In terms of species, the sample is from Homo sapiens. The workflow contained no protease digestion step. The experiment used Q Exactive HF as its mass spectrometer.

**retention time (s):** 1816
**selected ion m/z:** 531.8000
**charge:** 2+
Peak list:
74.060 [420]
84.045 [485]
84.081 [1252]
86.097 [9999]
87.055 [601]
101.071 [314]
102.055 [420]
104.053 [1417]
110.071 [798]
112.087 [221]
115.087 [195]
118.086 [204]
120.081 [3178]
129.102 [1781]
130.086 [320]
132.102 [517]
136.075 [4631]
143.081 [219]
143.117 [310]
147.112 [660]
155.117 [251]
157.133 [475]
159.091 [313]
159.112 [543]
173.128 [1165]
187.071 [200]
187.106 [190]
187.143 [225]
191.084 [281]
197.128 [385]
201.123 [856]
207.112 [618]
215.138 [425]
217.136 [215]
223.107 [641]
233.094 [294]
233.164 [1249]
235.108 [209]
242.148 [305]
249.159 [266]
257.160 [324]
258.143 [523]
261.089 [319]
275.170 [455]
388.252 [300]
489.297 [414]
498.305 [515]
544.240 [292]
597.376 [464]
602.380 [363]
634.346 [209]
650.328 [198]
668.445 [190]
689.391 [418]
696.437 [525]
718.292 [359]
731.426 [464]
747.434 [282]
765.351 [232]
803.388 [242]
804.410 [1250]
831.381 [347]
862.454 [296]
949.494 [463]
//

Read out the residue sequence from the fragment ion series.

The precursor has m/z 531.8000 and charge 2+, which gives a neutral mass of 1061.585 Da.

y series, read from the C-terminus, beginning at water plus a proton (19.018):
y1 147.112: +128.094 = K
y2 275.170: +128.058 = Q
y3 388.252: +113.082 = L/I
y4 489.297: +101.045 = T
y5 602.380: +113.083 = L/I
y6 731.426: +129.046 = E
y7 862.454: +131.028 = M
y8 949.494: +87.040 = S
The last y ion falls 113.10 short of MH+, which corresponds to L/I

Peptide: LSMELTIQK | calculated mass: 1061.579 Da. The mass differences alone cannot distinguish L from I.

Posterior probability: 90%
Peak labels: 74.060 (imm(T)), 84.045 (imm(E-H2O)), 84.081 (imm(K-NH3)), 86.097 (imm(L/I)), 101.071 (imm(Q)), 102.055 (imm(E)), 104.053 (imm(M)), 129.102 (y1-H2O), 130.086 (y1-NH3), 147.112 (y1), 173.128 (a2), 201.123 (b2), 257.160 (y2-H2O), 258.143 (y2-NH3), 275.170 (y2), 388.252 (y3), 489.297 (y4), 602.380 (y5), 731.426 (y6), 862.454 (y7), 949.494 (y8)